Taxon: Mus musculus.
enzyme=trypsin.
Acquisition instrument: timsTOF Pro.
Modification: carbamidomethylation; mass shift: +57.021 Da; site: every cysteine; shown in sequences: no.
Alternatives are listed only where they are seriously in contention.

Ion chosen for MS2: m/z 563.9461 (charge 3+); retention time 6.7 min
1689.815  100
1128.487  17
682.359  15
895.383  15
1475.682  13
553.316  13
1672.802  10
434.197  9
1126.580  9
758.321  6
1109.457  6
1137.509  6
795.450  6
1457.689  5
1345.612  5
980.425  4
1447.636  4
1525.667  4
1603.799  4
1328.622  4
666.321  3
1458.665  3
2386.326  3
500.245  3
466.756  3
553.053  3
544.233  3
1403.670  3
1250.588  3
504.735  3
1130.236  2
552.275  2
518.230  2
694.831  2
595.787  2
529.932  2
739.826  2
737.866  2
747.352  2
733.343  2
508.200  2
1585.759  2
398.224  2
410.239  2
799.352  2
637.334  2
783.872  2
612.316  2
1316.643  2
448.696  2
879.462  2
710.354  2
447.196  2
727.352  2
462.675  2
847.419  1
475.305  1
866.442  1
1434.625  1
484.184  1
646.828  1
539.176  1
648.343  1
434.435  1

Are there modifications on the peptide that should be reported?
No, none to report.

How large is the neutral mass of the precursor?
A neutral mass of 1688.816 Da follows from (m/z − 1.00728) × 3.

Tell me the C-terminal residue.
Arginine, symbol R.

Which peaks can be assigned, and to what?
553.32 y4 | 682.36 y5 +E | 795.45 y6 +L | 398.22 y6 2+ | 466.76 y7 2+ +H | 737.87 y11 2+ | 758.32 b6 | 895.38 b7 +H | 504.74 b8 2+ +L | 1137.51 b9 +E | 1250.59 b10 +L | 1457.69 y11-NH3 | 1585.76 y12-NH3 | 1689.82 precursor

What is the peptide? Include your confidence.
SQERPCHLELHQR, probability 0.99

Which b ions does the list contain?
b6, b7, b8, b9 and b10.

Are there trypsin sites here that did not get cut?
Zero missed sites.

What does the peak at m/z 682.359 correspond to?
The peak at m/z 682.359 belongs to y5, i.e. the last 5 residues (ELHQR), charge 1+.